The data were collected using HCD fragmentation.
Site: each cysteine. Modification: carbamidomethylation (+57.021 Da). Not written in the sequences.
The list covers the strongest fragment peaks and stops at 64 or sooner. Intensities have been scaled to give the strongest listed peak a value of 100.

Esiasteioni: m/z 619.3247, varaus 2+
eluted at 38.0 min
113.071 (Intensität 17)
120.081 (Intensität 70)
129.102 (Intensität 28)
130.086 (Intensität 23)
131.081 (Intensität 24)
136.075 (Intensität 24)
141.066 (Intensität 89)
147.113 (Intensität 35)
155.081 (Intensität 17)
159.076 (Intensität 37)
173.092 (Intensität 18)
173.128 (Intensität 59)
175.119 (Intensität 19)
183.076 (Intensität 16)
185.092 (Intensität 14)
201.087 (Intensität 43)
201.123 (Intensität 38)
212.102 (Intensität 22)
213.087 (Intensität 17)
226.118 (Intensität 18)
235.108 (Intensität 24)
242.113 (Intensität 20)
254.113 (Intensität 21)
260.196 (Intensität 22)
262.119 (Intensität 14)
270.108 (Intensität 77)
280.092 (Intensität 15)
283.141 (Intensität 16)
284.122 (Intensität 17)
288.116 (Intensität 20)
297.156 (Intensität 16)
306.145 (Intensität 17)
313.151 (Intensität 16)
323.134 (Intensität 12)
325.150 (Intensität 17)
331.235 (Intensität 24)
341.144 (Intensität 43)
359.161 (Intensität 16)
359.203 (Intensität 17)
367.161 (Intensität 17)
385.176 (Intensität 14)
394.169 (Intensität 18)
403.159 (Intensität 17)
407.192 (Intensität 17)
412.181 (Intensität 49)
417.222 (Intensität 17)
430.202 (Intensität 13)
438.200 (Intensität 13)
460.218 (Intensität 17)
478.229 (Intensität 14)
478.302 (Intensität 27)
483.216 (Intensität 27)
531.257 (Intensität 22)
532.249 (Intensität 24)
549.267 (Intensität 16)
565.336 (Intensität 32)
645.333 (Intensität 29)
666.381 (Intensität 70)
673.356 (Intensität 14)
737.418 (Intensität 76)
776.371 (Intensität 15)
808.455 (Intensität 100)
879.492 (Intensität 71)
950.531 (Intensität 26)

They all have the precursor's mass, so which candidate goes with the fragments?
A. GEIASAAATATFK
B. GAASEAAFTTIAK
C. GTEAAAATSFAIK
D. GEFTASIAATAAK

Answer: C, GTEAAAATSFAIK.

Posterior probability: 0.99
Identified fragments:
120.081: F immonium
129.102: y1-H2O
130.086: y1-NH3
131.081: a2
141.066: b2-H2O
147.113: y1
155.081: AT-H2O internal
159.076: b2
173.092: AT internal
183.076: EA-H2O internal
201.087: EA internal
235.108: SF internal
260.196: y2
270.108: b3-H2O
288.116: b3
306.145: SFA internal
331.235: y3
341.144: b4-H2O
407.192: ATSF internal
412.181: b5-H2O
478.302: y4
483.216: b6-H2O
565.336: y5
666.381: y6
737.418: y7
808.455: y8
879.492: y9
950.531: y10